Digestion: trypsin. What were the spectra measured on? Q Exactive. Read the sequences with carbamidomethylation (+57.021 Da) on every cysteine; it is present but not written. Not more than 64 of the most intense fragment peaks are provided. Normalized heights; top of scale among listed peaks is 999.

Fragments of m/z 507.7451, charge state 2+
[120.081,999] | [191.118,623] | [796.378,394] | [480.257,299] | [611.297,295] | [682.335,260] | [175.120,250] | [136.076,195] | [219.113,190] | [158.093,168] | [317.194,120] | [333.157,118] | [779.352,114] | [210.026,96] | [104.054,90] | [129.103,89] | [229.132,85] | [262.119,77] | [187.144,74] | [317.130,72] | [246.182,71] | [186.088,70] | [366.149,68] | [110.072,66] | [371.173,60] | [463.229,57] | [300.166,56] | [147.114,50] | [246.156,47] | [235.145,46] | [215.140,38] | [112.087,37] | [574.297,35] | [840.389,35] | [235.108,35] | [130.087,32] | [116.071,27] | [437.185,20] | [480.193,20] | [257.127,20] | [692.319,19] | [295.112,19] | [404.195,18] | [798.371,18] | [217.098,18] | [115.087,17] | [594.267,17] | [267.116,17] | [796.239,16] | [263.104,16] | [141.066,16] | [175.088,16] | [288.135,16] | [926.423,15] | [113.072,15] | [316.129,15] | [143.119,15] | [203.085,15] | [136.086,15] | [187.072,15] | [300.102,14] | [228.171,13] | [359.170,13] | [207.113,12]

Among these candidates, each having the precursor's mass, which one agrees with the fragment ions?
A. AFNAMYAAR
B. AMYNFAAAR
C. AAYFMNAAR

A. Totals of matched b and y ions: 10 for A, 6 for B and 3 for C.

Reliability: firm
What each peak is:
y1: 175.120
y2: 246.156
y3: 317.194
y4: 480.257
y5: 611.297
y6: 682.335
y7: 796.378
b2: 219.113
b3: 333.157
b4: 404.195
y1-NH3: 158.093
y2-NH3: 229.132
y3-NH3: 300.166
y4-NH3: 463.229
y5-NH3: 594.267
y7-NH3: 779.352
y8-NH3: 926.423
b3-NH3: 316.129
a2: 191.118
internal-NA: 186.088
internal-AM: 203.085
internal-YA-CO: 207.113
internal-YA: 235.108
internal-FN: 262.119
internal-MY-CO: 267.116
internal-MY: 295.112
internal-NAM: 317.130
internal-AMY: 366.149
internal-AMYA: 437.185
internal-NAMY: 480.193
imm(M): 104.054
imm(R-NH3): 112.087
imm(F): 120.081
imm(Y): 136.076